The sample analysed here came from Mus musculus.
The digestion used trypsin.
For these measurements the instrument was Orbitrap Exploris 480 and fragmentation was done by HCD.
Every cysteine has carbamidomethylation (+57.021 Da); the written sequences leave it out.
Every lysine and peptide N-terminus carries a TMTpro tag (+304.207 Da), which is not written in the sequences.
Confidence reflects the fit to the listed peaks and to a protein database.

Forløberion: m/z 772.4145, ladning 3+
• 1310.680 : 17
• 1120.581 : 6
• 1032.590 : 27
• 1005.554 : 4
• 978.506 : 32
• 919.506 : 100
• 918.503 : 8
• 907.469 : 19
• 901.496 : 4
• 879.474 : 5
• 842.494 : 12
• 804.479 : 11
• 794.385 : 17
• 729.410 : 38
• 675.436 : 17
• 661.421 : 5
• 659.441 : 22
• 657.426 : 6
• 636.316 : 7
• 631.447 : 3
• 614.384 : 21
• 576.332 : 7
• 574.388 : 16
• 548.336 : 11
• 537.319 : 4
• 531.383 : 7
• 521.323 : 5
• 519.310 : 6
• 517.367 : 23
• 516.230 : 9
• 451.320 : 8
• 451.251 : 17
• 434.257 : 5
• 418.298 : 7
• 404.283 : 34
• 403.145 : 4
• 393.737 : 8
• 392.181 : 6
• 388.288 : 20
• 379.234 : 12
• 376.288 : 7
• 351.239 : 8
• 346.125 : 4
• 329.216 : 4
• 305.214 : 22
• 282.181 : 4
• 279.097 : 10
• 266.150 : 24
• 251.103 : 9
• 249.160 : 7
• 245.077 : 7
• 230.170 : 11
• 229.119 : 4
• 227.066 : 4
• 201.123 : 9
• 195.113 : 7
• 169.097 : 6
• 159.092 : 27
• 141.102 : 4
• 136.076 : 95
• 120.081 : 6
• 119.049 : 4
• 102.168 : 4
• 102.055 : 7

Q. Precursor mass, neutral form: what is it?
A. It is 2314.222 Da, since (m/z − 1.00728) × 3 gives that value.

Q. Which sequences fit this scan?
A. VLGTEDLYDYIDKY - 0.99

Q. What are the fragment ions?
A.
102.06  imm. E
136.08  imm. Y
201.12  internal DL-CO
227.07  internal ED-H2O
229.12  internal DL
245.08  internal ED
251.10  internal YD-CO
279.10  internal YD
305.21  tag ion
346.13  internal TED
376.29  a1
392.18  internal DLY
403.15  internal GTED
404.28  b1
517.37  b2
548.34  internal DK
574.39  b3
614.38  y2
657.43  b4-H2O
661.42  internal IDK
675.44  b4
729.41  y3
804.48  b5
842.49  y4
901.50  b6-H2O
919.51  b6
1005.55  y5
1032.59  b7
1120.58  y6
1310.68  b9

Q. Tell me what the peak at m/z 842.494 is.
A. What appears at m/z 842.494 is y4, namely the last 4 residues (IDKY), charge 1+.